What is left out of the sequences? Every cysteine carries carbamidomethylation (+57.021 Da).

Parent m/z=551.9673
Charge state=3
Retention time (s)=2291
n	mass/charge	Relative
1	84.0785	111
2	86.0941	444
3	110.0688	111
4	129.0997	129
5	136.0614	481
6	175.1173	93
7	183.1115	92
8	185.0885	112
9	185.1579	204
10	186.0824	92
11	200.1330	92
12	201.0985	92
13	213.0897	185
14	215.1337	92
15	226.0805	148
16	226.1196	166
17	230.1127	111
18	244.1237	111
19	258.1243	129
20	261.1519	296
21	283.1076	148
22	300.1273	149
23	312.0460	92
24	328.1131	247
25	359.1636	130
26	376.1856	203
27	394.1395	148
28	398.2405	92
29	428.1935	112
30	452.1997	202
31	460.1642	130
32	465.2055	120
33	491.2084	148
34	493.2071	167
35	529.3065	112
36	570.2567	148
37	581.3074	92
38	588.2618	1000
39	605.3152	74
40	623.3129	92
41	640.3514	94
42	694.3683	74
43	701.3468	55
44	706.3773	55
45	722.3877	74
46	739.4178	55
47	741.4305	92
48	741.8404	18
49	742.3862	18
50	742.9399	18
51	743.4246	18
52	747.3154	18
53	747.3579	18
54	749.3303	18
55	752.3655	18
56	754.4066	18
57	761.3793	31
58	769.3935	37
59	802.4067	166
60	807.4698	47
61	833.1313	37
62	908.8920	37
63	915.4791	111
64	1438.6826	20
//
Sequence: LVGQNQVITIPDDNK
P(correct): 99%
Not ruled out: none found
PTMs: none; Elemental formula: C71H120N20O25; Theoretical neutral mass: 1652.8733 Da; Precursor error: +4.1 ppm; Share of listed intensity explained: 56%; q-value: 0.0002; Observed mass: 1652.880 Da
Peak annotations: y5 = 588.2618, immonium L/I = 86.0941, y2 = 261.1519, PDD internal = 328.1131, a2 = 185.1579, y3 = 376.1856, PD internal = 213.0897, y7 = 802.4067, GQN internal = 300.1273, y4 = 491.2084, y5-H2O = 570.2567, y3-NH3 = 359.1636, y1-H2O = 129.0997, PD-CO internal = 185.0885, GQNQ internal = 428.1935, immonium K-NH3 = 84.0785, y2-NH3 = 244.1237, y8 = 915.4791, b6 = 640.3514, b4 = 398.2405, b6-NH3 = 623.3129, b7-NH3 = 722.3877, y6 = 701.3468, b7 = 739.4178

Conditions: Protease: trypsin.